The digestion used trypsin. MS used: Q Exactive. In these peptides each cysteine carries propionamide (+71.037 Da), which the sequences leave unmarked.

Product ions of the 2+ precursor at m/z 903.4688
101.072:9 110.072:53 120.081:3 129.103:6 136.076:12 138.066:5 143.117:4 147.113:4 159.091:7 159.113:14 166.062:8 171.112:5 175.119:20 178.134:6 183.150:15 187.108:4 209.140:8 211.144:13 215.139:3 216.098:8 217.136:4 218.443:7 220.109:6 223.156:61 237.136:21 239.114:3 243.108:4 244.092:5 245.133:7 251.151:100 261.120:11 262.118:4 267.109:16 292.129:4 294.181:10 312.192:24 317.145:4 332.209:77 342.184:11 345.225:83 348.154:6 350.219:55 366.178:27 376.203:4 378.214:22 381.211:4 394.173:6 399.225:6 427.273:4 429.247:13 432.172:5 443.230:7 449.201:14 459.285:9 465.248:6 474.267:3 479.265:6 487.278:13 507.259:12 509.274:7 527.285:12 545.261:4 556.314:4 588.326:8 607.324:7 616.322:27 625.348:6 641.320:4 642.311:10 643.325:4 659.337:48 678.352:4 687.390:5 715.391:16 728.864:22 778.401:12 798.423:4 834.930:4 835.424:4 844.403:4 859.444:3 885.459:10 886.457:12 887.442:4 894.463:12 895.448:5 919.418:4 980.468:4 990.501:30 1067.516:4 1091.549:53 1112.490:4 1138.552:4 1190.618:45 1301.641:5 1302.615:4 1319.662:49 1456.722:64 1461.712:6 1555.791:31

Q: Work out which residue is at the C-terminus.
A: That is arginine (R).

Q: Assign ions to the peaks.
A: 251.151 (b2), 345.225 (y3), 332.209 (b3-H2O), 1456.722 (y13), 223.156 (a2), 350.219 (b3), 1091.549 (y10), 110.072 (Imm-H), 1319.662 (y12), 1190.618 (y11), 1555.791 (y14), 990.501 (y9), 616.322 (b5), 366.178 (int VHE), 728.864 (y13++), 237.136 (int VH), 175.119 (y1), 715.391 (b6), 267.109 (int HE), 487.278 (b4), 894.463 (precursor-H2O++), 778.401 (y14++), 885.459 (b8-H2O), 101.072 (Imm-Q), 459.285 (a4), 588.326 (a5), 209.140 (int VH-CO), 607.324 (y5), 443.230 (y4-NH3), 465.248 (int VHEV), 1461.712 (b13), 479.265 (int LVHE), 1301.641 (y12-H2O), 171.112 (int GL), 143.117 (int GL-CO), 678.352 (y6), 798.423 (b7-H2O), 239.114 (int HE-CO), 120.081 (Imm-F)

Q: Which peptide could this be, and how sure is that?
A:
1) HLVHEVTSPQAFDGLR (99%)

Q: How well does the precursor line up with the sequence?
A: Calc. m/z 903.4683, error +0.6 ppm.

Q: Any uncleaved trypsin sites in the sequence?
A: It has none.

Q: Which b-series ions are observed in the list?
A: b2, b3, b4, b5, b6 and b13.

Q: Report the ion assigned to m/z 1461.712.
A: Assignment for m/z 1461.712: b13, i.e. the first 13 residues (HLVHEVTSPQAFD), charge 1+.